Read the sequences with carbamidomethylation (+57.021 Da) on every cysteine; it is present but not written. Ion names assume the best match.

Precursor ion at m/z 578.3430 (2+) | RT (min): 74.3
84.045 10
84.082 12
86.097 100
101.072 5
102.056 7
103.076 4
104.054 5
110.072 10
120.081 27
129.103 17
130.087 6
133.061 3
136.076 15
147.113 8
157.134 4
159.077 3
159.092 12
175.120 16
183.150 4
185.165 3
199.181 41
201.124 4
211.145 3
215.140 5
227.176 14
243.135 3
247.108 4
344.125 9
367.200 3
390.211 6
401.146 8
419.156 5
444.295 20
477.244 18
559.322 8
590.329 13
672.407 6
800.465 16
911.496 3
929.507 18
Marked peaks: E-H2O immonium = 84.045, L/I immonium = 86.097, E immonium = 102.056, y1+ = 175.120, a2+ = 199.181, int(LE-CO) = 215.140, b2+ = 227.176, int(LE) = 243.135, y4+ = 444.295, y5+ = 559.322, y6+ = 672.407, y8+ = 800.465, y9-H2O+ = 911.496, y9+ = 929.507
Best match: LLEGAIDGLVR, confident
PTMs: none
Precursor error: +4.8 ppm
Intensity explained: 56%
Protein: 6,7-dimethyl-8-ribityllumazine synthase (ribH, Q1PUX0)
Protein positions: 31-41

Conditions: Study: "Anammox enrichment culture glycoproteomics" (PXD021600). Species in the dataset: Candidatus Kuenenia stuttgartensis and Candidatus Brocadia sapporoensis. The sample: material: enrichment culture biomass. Protein digestion was performed with trypsin. The spectra come from Q Exactive, and fragmentation was by HCD.